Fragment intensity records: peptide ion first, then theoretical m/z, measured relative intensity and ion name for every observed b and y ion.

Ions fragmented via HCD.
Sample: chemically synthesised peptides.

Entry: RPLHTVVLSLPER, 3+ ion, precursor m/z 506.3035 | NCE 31
175.1190   32 y1;
184.1263   1 b3^2;
252.6557   19 b4^2;
254.1611   5 b2;
257.6528   4 y4^2;
303.1795   68 b5^2;
352.7137   61 b6^2;
357.7109   1 y6^2;
367.2452   10 b3;
401.2143   45 y3;
402.2480   44 b7^2;
407.2451   1 y7^2;
456.7793   1 y8^2;
458.7900   4 b8^2;
502.3060   6 b9^2;
504.3041   19 b4;
514.2984   15 y4;
575.8326   1 y10^2;
601.3304   100 y5;
605.3518   17 b5;
671.8957   1 b12^2;
704.4202   19 b6;
714.4145   72 y6;
803.4886   16 b7;
813.4828   66 y7;
912.5513   9 y8;
916.5727   1 b8;
1003.6047   2 b9;
1013.5990   5 y9;
1116.6888   1 b10;
1342.7842   1 b12

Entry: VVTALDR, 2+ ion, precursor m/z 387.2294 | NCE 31
175.1190   53 y1;
199.1441   40 b2;
290.1459   6 y2;
300.1918   5 b3;
371.2289   4 b4;
403.2299   12 y3;
474.2671   20 y4;
575.3148   100 y5;
674.3832   6 y6

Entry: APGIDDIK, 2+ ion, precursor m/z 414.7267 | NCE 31
147.1128   64 y1;
169.0972   11 b2;
226.1186   14 b3;
260.1969   84 y2;
302.1711   7 y5^2;
339.2027   2 b4;
375.2238   4 y3;
379.2082   100 y7^2;
454.2296   4 b5;
490.2508   3 y4;
569.2566   19 b6;
603.3348   5 y5;
660.3563   68 y6;
757.4091   27 y7

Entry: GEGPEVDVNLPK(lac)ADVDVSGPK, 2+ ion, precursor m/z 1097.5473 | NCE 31
147.1128   10 y1;
187.0713   4 b2;
244.0928   46 b3;
244.1656   6 y2;
301.1870   6 y3;
341.1456   4 b4;
388.2191   15 y4;
470.1881   11 b5;
487.2875   9 y5;
569.2566   18 b6;
592.8115   5 y11^2;
602.3144   10 y6;
654.3275   2 b12^2;
684.2835   11 b7;
701.3828   7 y7;
706.3750   1 y13^2;
783.3519   24 b8;
816.4098   4 y8;
887.4469   18 y9;
897.3948   5 b9;
1004.5153   1 y19^2;
1010.4789   15 b10;
1024.4945   3 b20^2;
1184.6157   100 y11;
1297.6998   11 y12;
1411.7427   22 y13;
1510.8112   9 y14;
1625.8381   13 y15;
1724.9065   5 y16;
1806.8756   1 b17

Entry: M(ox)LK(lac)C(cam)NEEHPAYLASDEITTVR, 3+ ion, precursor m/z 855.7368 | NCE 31
175.1190   100 y1;
261.1267   4 b2;
375.2350   3 y3;
461.2428   30 b3;
476.2827   12 y4;
496.2564   7 y9^2;
589.3668   6 y5;
634.3301   7 y11^2;
718.3750   1 y13^2;
718.4094   5 y6;
735.3164   4 b5;
786.9045   1 y14^2;
833.4363   4 y7;
851.4258   4 y15^2;
866.8871   57 b14^2;
920.4683   26 y8;
972.9685   5 y17^2;
991.5055   24 y9;
1095.9878   7 b18^2;
1104.5895   11 y10;
1196.0458   2 b20^2;
1267.6528   4 y11;
1435.7427   11 y13

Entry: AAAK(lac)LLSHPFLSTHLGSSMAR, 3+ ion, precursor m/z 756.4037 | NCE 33
143.0815   34 b2;
175.1190   43 y1;
214.1186   14 b3;
414.2347   32 b4;
429.7162   20 y8^2;
523.7560   7 y10^2;
527.3188   19 b5;
580.2980   6 y11^2;
608.2820   100 y6;
653.8323   10 y12^2;
702.3586   78 y13^2;
721.3661   69 y7;
770.8881   15 y14^2;
773.9225   7 b14^2;
814.4041   27 y15^2;
858.4250   26 y8;
864.4938   9 b8;
870.9462   26 y16^2;
927.4882   43 y17^2;
959.4727   19 y9;
1027.5463   7 y18^2;
1046.5048   31 y10;
1063.0648   19 y19^2;
1108.6150   8 b10;
1159.5889   19 y11;
1306.6572   6 y12;
1403.7100   79 y13

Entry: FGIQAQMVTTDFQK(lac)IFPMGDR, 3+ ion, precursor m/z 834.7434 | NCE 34
175.1190   31 y1;
205.0972   3 b2;
288.1339   14 y5^2;
290.1459   2 y2;
318.1812   7 b3;
347.1674   12 y3;
361.6682   4 y6^2;
446.2398   8 b4;
478.2079   12 y4;
517.2769   5 b5;
575.2606   97 y5;
645.3355   10 b6;
722.3290   100 y6;
776.3760   11 b7;
835.4131   70 y7;
875.4444   16 b8;
964.4847   2 b16^2;
976.4921   3 b9;
1035.5292   35 y8;
1078.5314   2 b18^2;
1163.5878   11 y9;
1192.5667   7 b11;
1310.6561   6 y10;
1339.6351   2 b12;
1425.6831   4 y11;
1467.6937   4 b13;
1526.7308   2 y12;
1627.7784   3 y13

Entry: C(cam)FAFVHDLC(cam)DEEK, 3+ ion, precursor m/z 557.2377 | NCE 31
147.1128   100 y1;
203.1026   2 y3^2;
276.1554   30 y2;
308.1064   25 b2;
379.1435   37 b3;
381.6732   12 b6^2;
397.1735   7 y6^2;
405.1980   14 y3;
439.1867   1 b7^2;
520.2249   15 y4;
523.2164   96 y8^2;
526.2119   11 b4;
572.7506   23 y9^2;
625.2803   8 b5;
633.2575   1 b10^2;
646.2848   41 y10^2;
680.2556   27 y5;
681.8033   71 y11^2;
755.3376   23 y12^2;
793.3397   20 y6;
877.3661   1 b7;
908.3666   71 y7;
1045.4255   59 y8;
1144.4939   3 y9;
1265.5078   3 b10;
1291.5624   1 y10;
1394.5504   1 b11